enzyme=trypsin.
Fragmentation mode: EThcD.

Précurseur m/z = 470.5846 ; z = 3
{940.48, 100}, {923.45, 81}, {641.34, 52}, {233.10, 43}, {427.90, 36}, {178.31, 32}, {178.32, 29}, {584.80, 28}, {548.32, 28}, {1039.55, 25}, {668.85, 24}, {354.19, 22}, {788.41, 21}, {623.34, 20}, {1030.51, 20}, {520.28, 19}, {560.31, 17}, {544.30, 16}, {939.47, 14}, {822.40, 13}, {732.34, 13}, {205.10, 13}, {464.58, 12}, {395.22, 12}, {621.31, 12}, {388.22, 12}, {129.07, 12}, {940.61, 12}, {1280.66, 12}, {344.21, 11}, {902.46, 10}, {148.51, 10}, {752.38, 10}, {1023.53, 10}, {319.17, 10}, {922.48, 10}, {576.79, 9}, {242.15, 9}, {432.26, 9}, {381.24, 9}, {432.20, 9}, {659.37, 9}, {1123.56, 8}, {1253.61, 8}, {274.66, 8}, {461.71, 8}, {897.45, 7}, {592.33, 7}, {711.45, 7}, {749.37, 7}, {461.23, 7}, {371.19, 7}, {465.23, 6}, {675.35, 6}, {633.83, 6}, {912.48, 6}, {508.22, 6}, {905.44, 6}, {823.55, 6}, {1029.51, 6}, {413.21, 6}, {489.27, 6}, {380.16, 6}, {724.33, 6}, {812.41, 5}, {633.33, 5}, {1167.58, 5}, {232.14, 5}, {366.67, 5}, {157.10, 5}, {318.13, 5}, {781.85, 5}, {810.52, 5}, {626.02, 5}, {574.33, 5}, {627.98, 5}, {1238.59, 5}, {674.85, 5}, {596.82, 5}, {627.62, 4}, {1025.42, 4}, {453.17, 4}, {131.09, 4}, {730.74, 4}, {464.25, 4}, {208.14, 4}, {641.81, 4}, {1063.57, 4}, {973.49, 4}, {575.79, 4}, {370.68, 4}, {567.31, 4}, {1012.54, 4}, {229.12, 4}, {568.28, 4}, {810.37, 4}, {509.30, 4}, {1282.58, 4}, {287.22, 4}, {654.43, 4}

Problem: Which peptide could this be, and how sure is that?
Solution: GALETIGENAGHIK - almost certain, 99%

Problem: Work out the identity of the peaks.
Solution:
641.34: y12(2+)
427.90: y12(3+)
584.80: y11(2+)
1039.55: y10
668.85: z13(2+)
788.41: c8
623.34: z6
1030.51: c11
520.28: y10(2+)
464.58: precursor-H2O(3+)
388.22: c4
129.07: b2
1280.66: c13
902.46: c9
752.38: z7
1023.53: z10
922.48: z9
576.79: z11(2+)
242.15: b3
381.24: z3
659.37: c7
371.19: b4
633.83: z12(2+) M+1
1029.51: c11-H
413.21: y8(2+)
489.27: c5
633.33: z12(2+)
1167.58: c12
131.09: z1
973.49: c10
575.79: y11-H2O(2+)
567.31: b6-H2O
509.30: z5
Likely also present: TMFQLSGR (2+, m/z 470.24): y2 232.14, b2 233.10, y3 319.17, b3 380.16, y4 432.26, b4 508.22, y5 560.31, b5 621.31